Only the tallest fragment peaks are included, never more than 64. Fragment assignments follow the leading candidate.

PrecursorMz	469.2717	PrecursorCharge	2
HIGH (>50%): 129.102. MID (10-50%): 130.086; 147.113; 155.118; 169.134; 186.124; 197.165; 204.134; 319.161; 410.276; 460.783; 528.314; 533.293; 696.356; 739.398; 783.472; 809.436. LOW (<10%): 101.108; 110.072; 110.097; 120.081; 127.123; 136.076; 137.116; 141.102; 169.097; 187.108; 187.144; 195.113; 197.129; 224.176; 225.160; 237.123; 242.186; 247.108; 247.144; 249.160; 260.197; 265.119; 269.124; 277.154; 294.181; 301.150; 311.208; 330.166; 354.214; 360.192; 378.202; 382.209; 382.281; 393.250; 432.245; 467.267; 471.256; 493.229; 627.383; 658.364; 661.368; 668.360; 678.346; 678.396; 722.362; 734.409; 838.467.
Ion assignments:
129.102  y1-H2O
204.134  y2
696.356  y6
147.113  y1
130.086  y1-NH3
809.436  y7
186.124  y2-H2O
319.161  y3
533.293  y5
136.076  immonium Y
432.245  y4
734.409  b6
242.186  b2
225.160  b2-NH3
360.192  int LYT-H2O
101.108  a1
493.229  int YTLD
378.202  int LYT
224.176  b2-H2O
187.108  y2-NH3
301.150  y3-H2O
330.166  int TLD
678.346  y6-H2O
Best match: KLYTLDGK (prob. 99%)
Modified residues: none; Monoisotopic mass: 936.5280 Da; Share of listed intensity explained: 52%; Cleavages seen: 7 of 7; Residues whose order the peaks leave open: none

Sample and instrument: The sample is from Homo sapiens. The sample: strain: SH-SY5Y; material: cells; genotype: tetracycline-inducible TrkA expression, induced; treatment: NGF, unstimulated control (SILAC mix); method: Q Exactive, triple SILAC labelling; extract: whole proteome, fractionated; silac time points: 0, 24, 48 h; fraction: F8. Protein cleavage by trypsin. The technique used to fragment the peptides was HCD.